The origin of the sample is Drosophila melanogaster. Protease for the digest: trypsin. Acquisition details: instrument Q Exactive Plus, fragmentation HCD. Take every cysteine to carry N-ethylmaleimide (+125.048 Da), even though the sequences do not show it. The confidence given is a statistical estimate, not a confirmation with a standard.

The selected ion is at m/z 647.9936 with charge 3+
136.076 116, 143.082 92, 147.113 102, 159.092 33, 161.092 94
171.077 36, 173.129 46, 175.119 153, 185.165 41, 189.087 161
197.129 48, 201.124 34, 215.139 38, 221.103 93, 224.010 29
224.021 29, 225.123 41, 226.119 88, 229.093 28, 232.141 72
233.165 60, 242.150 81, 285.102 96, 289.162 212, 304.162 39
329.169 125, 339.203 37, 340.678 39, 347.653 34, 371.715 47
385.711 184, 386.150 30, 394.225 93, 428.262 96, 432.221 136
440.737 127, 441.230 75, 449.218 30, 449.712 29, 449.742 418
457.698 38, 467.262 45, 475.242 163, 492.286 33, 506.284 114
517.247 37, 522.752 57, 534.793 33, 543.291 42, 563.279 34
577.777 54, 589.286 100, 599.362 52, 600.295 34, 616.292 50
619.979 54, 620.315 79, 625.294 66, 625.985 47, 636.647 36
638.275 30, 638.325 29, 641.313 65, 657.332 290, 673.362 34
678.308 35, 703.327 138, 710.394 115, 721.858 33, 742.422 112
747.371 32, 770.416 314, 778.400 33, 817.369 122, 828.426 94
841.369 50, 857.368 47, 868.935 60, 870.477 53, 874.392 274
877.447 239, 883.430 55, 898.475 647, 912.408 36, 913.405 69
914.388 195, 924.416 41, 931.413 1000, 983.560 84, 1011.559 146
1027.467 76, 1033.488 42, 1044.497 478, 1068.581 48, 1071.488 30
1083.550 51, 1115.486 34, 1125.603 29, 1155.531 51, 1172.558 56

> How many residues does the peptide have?
A total of 18 residues.

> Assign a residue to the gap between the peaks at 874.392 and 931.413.
That is a gap of 57.021, so it matches glycine (G) (residue mass 57.021).

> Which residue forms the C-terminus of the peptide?
R (arginine).

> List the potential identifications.
STSRPQIQIGGNNNWGGR - 0.99

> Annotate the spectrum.
175.12 (y1) | 232.14 (y2) | 289.16 (y3) | 475.24 (y4) | 589.29 (y5) | 703.33 (y6) | 817.37 (y7) | 874.39 (y8) | 931.41 (y9) | 1044.50 (y10) | 522.75 (y10++) | 1172.56 (y11) | 877.45 (y16++) | 189.09 (b2) | 432.22 (b4) | 657.33 (b6) | 329.17 (b6++) | 770.42 (b7) | 385.71 (b7++) | 898.48 (b8) | 449.74 (b8++) | 1011.56 (b9) | 506.28 (b9++) | 1068.58 (b10) | 534.79 (b10++) | 1125.60 (b11) | 857.37 (y8-NH3) | 914.39 (y9-NH3) | 457.70 (y9-NH3++) | 1027.47 (y10-NH3) | 1155.53 (y11-NH3) | 747.37 (y14-NH3++) | 868.94 (y16-NH3++) | 171.08 (b2-H2O) | 440.74 (b8-H2O++) | 441.23 (b8-NH3++) | 161.09 (a2) | 742.42 (a7) | 870.48 (a8) | 983.56 (a9) | 226.12 (internal PQ) | 229.09 (internal NN) | 242.15 (internal QI) | 339.20 (internal PQI) | 467.26 (internal PQIQ) | 159.09 (W immonium)
Another precursor seems to contribute: M(+15.99)HTLLEKFDEHDGPVR [z=3] - 285.10 (b2) | 386.15 (b3) | 428.26 (y4) | 543.29 (y5) | 924.42 (y8) | 1071.49 (y9)